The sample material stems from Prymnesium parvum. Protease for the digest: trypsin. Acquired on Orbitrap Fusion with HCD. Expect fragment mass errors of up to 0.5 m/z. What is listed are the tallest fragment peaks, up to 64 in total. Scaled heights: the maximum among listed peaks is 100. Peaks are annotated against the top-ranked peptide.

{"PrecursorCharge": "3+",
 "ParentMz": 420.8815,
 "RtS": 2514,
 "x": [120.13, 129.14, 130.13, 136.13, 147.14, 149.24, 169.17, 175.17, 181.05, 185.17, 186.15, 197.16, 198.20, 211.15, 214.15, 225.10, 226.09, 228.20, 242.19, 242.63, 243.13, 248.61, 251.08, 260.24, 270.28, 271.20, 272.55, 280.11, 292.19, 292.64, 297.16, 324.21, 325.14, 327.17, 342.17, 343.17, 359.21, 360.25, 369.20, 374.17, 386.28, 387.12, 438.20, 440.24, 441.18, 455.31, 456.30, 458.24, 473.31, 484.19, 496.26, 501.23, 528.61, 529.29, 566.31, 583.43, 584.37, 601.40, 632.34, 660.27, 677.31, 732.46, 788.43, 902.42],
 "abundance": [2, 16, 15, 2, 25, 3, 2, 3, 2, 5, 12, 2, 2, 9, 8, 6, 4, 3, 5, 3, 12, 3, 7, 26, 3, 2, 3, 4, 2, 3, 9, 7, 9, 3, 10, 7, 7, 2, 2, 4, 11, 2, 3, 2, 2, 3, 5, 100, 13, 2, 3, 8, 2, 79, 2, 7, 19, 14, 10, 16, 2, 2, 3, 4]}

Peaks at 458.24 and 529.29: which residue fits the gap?
Subtraction gives 71.05, which matches the residue mass of alanine (A) (71.04).

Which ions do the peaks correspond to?
129.14 is y1-H2O; 147.14 is y1; 211.15 is b2-NH3; 228.20 is b2; 242.19 is y2-H2O; 243.13 is y2-NH3; 260.24 is y2; 325.14 is b3-H2O; 342.17 is y3-NH3; 359.21 is y3; 360.25 is y3 isotope; 441.18 is b4-NH3; 455.31 is y4-H2O; 456.30 is y4-NH3; 458.24 is b4; 473.31 is y4; 501.23 is b9(2+); 529.29 is b5; 584.37 is y5-NH3; 601.40 is y5; 632.34 is a6; 660.27 is b6; 732.46 is y6; 788.43 is b7; 902.42 is b8

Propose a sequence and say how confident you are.
ARDDAMQNVLK
How sure: confident

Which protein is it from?
V-type proton ATPase subunit E (AB1Y20_000141, A0AB34K799), residues 84 to 94.

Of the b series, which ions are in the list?
b2, b4, b5, b6, b7, b8 and b9.